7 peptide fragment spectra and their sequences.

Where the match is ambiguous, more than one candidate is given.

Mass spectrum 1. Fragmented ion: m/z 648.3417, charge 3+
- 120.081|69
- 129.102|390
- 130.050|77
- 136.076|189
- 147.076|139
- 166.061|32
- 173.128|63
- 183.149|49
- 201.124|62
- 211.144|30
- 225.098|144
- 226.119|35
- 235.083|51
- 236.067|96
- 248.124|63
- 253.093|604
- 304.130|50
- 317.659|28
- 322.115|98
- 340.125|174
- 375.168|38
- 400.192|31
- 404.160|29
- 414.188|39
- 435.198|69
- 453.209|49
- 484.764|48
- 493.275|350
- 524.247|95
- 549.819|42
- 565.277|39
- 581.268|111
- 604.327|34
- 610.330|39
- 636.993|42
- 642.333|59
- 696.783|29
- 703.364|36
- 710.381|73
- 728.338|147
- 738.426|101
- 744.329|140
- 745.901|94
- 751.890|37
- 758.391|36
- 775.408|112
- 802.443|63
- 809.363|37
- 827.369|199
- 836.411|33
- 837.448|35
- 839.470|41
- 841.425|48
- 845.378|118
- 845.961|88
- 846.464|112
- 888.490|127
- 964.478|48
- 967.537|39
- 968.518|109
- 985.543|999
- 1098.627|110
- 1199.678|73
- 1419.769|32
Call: DHSLAGYTLPLQRKDTQ
Confidence: very likely
Precursor mass error: +6.4 ppm
Matched intensity: 78%
Annotation: y1-NH3 (130.050), imm. Y (136.076), y1 (147.076), internal SL-CO (173.128), internal LP-CO (183.149), internal SL (201.124), internal LP (211.144), a2 (225.098), b2-H2O (235.083), y2 (248.124), b2 (253.093), b3-H2O (322.115), b3 (340.125), b8-H2O++ (414.188), b4-H2O (435.198), b4 (453.209), y8-NH3++ (484.764), y8++ (493.275), b5 (524.247), y9++ (549.819), b6 (581.268), precursor-H2O+++ (642.333), y12++ (710.381), internal PLQRKD (738.426), b7 (744.329), y13++ (745.901), y6 (775.408), y14++ (802.443), b8-H2O (827.369), y15-NH3++ (837.448), b8 (845.378), y15++ (845.961), y15++ isotope (846.464), y7 (888.490), y8-H2O (967.537), y8-NH3 (968.518), y8 (985.543), y9 (1098.627), y10 (1199.678), y12 (1419.769)

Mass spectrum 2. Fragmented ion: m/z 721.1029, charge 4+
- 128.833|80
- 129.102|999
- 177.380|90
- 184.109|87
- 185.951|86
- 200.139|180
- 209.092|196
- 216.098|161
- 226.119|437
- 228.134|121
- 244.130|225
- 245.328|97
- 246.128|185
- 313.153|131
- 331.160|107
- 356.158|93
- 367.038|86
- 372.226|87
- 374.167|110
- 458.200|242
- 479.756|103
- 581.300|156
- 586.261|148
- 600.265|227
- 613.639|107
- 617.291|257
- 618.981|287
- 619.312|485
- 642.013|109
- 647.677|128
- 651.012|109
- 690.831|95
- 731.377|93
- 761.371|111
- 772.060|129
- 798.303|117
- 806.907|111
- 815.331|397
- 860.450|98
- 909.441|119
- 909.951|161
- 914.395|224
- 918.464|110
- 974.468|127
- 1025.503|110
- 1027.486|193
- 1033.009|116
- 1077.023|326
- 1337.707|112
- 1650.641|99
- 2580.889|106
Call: DKSATNISTEDSKLIHNLVNDQHTNS
Confidence: very likely
Precursor mass error: -0.9 ppm
Matched intensity: 45%
Annotation: b2-H2O (226.119), b2 (244.130), b3-H2O (313.153), b3 (331.160), internal SATN (374.167), y4 (458.200), y5 (586.261), b6-NH3 (600.265), b6 (617.291), b17+++ (618.981), b17+++ isotope (619.312), y7-NH3 (798.303), y7 (815.331), y15++ (860.450), y16-NH3++ (909.441), y8 (914.395), b9 (918.464), y9 (1027.486), y18++ (1033.009)

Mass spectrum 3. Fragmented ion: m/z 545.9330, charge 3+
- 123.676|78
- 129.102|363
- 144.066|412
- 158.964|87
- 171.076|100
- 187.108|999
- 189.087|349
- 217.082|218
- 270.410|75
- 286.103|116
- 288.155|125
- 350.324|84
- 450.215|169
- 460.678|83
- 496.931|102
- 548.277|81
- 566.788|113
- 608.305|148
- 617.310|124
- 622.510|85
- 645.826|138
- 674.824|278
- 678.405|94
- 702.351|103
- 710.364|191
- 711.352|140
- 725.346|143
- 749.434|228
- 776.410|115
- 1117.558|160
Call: DTSSKFGHGRFQTPA
Confidence: very likely
Precursor mass error: -1.8 ppm
Matched intensity: 51%
Annotation: y2 (187.108), a2 (189.087), b2 (217.082), b3-H2O (286.103), y3 (288.155), b12++ (674.824), y6-NH3 (702.351), y13++ (710.364), b13++ (725.346), y7 (776.410), y10 (1117.558)

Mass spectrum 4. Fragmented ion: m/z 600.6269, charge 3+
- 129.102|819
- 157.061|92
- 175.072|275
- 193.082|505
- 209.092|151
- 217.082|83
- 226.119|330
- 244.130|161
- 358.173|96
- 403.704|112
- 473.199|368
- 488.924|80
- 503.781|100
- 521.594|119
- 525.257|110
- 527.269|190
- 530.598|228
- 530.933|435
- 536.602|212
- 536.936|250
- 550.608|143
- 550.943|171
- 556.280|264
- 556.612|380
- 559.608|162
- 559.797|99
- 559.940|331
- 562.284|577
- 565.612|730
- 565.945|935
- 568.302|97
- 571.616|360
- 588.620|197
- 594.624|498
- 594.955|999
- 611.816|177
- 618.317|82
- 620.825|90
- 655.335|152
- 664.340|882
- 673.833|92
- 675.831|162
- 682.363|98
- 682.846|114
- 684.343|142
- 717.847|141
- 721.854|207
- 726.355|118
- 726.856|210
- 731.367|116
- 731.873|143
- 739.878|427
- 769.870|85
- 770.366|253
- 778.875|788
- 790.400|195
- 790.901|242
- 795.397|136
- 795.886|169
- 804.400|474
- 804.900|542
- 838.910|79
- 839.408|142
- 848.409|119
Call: DKNDIRHDRAEKESS
Confidence: near certain
Precursor mass error: +1.7 ppm
Matched intensity: 51%
Annotation: y2-H2O (175.072), y2 (193.082), internal ES (217.082), b2-H2O (226.119), b2 (244.130), b3 (358.173), y7++ (403.704), b4 (473.199), y14+++ (562.284), precursor-H2O+++ (594.624), precursor-NH3+++ (594.955), y11-H2O++ (655.335), y11++ (664.340), b11++ (675.831), y12++ (721.854), b12-NH3++ (731.367), b12-NH3++ isotope (731.873), b12++ (739.878), y13-H2O++ (769.870), y13-NH3++ (770.366), y13++ (778.875), b13-H2O++ (795.397), b13-NH3++ (795.886), b13++ (804.400), b13++ isotope (804.900), b14-H2O++ (838.910), b14-NH3++ (839.408)

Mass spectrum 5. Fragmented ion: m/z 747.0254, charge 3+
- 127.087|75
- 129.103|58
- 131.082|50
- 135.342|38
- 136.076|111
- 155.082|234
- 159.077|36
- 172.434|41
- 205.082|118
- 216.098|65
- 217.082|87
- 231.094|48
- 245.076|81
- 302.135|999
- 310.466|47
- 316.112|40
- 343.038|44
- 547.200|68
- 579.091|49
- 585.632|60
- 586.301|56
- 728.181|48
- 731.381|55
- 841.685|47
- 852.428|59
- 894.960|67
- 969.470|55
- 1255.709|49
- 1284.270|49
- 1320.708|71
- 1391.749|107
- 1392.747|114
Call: DESQSPTTRKAGLAFNYAPGE
Confidence: very likely
Precursor mass error: -0.4 ppm
Matched intensity: 62%
Annotation: internal PG-CO (127.087), imm. Y (136.076), internal PG (155.082), y2 (205.082), internal SQ (216.098), a2 (217.082), b2 (245.076), y3 (302.135), b5 (547.200), b16++ (852.428), b18++ (969.470)

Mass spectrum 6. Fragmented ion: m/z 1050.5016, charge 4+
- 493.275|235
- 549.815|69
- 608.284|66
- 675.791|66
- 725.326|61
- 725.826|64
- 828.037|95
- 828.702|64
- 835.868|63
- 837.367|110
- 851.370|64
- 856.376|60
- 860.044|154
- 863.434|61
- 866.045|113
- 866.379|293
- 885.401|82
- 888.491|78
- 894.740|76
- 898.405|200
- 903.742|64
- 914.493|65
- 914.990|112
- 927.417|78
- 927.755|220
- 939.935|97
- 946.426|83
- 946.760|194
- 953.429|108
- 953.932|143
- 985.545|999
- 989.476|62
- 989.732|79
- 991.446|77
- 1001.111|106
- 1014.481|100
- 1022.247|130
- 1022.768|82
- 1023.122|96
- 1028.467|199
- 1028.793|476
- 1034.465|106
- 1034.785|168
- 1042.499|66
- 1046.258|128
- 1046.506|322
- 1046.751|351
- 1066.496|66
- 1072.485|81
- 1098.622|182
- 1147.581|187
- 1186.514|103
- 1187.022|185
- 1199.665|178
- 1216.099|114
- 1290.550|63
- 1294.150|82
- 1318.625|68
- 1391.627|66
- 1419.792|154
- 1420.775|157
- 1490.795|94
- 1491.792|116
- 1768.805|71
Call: DANDMFRKNEEVYGVHSTYDHSLAGYTLPLQRKDTQ
Confidence: very likely
Precursor mass error: -1.0 ppm
Matched intensity: 60%
Annotation: y8++ (493.275), y9++ (549.815), b11++ (675.791), b12++ (725.326), b12++ isotope (725.826), b22+++ (866.045), b22+++ isotope (866.379), y7 (888.491), b23+++ (903.742), y16++ (914.493), y16++ isotope (914.990), b24+++ (927.417), b24+++ isotope (927.755), b25+++ (946.426), b25+++ isotope (946.760), b16++ (953.429), b16++ isotope (953.932), y8 (985.545), b27+++ (1034.465), precursor-NH3++++ (1046.258), precursor-NH3++++ isotope (1046.506), precursor-NH3++++ 2nd isotope (1046.751), y9 (1098.622), y20++ (1147.581), b20++ (1186.514), b20++ isotope (1187.022), y10 (1199.665), y21++ (1216.099), y23++ (1294.150), y13 (1490.795), y13 isotope (1491.792), b15 (1768.805)

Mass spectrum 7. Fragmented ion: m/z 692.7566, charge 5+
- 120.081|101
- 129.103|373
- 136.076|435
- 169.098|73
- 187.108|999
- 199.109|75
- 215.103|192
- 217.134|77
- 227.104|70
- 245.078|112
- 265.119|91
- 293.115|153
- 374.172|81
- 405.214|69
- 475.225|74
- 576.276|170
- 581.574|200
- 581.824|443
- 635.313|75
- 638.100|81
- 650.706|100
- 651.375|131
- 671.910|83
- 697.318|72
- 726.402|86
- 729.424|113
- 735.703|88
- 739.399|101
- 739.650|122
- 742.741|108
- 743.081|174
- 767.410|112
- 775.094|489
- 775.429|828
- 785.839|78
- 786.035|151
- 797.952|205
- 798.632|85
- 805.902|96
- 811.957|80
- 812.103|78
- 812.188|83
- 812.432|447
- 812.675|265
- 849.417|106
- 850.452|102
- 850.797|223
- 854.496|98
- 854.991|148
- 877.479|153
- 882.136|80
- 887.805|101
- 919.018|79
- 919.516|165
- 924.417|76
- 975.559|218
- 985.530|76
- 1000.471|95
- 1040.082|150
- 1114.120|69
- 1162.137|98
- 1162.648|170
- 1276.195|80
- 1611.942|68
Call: DVYEFKEPEPFELELHDEKKKRTHRIF
Confidence: very likely
Precursor mass error: -4.5 ppm
Matched intensity: 50%
Annotation: imm. F (120.081), imm. Y (136.076), a2 (187.108), b2 (215.103), internal EPF (374.172), internal EFK (405.214), y15+++ (650.706), y10++ (671.910), y11++ (729.424), y17+++ (742.741), y17+++ isotope (743.081), y18+++ (775.094), y18+++ isotope (775.429), y12++ (797.952), y20+++ (850.452), y13++ (854.496), y13++ isotope (854.991), y14++ (919.018), y14++ isotope (919.516), y15++ (975.559), y16++ (1040.082), y18++ (1162.137), y18++ isotope (1162.648)

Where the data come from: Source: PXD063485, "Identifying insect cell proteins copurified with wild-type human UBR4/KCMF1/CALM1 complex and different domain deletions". The sample was taken from Trichoplusia ni. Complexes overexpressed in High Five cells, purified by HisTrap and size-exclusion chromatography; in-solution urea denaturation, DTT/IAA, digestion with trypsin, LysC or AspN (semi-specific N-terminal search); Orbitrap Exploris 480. Digestion enzyme: Asp-N. Setup: Orbitrap Exploris 480, HCD.